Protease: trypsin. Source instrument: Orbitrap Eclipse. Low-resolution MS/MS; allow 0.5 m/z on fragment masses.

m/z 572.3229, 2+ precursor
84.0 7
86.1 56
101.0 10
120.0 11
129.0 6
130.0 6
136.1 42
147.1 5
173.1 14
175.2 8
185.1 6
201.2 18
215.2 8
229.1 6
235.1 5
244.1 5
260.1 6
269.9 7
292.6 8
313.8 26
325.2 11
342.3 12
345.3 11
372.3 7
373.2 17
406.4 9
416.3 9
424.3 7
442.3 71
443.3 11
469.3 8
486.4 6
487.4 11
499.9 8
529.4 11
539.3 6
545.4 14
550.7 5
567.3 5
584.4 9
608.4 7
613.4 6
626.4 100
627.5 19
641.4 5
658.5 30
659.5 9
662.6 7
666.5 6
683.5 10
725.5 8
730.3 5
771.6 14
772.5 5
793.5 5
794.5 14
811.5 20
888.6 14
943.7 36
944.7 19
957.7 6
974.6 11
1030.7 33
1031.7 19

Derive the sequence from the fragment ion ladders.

With m/z 572.3229 and charge 2+, the precursor has a neutral mass of 1142.631 Da.

Beginning at water plus a proton (19.018), read the y ions from the C-terminus:
y1 175.2: +156.2 = R
y3 416.3: +241.1 = a gap, perhaps K/Q + L/I
y4 545.4: +129.1 = E
y5 658.5: +113.1 = L/I
y6 771.6: +113.1 = L/I
y8 943.7: +172.1 = a gap, perhaps A + T, or D + G
y9 1030.7: +87.0 = S
Last y ion to MH+: 112.9 = L/I

b ladder as read from the N-terminus, with a proton (1.007) as the base:
b2 201.2: +200.2 = a gap, perhaps A + E, or L/I + S, or T + V
b4 373.2: +172.0 = a gap, perhaps A + T, or D + G
b5 486.4: +113.2 = L/I

These singly charged ions give only part of the sequence: LS[gap 172.0]LLE[gap 241.1]R. I and L are not distinguished.

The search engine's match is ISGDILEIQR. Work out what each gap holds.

- GD: calculated 172.048, observed 172.0
- IQ: calculated 241.143, observed 241.1
Peptide mass: 1142.630 Da (calculated).

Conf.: very strong
Peaks accounted for: 173.1 a2 | 175.2 y1 | 201.2 b2 | 345.3 a4 | 373.2 b4 | 416.3 y3 | 469.3 b5-NH3 | 486.4 b5 | 545.4 y4 | 641.4 y5-NH3 | 658.5 y5 | 659.5 y5 M+1 | 771.6 y6 | 772.5 y6 M+1 | 943.7 y8 | 944.7 y8 M+1 | 1030.7 y9 | 1031.7 y9 M+1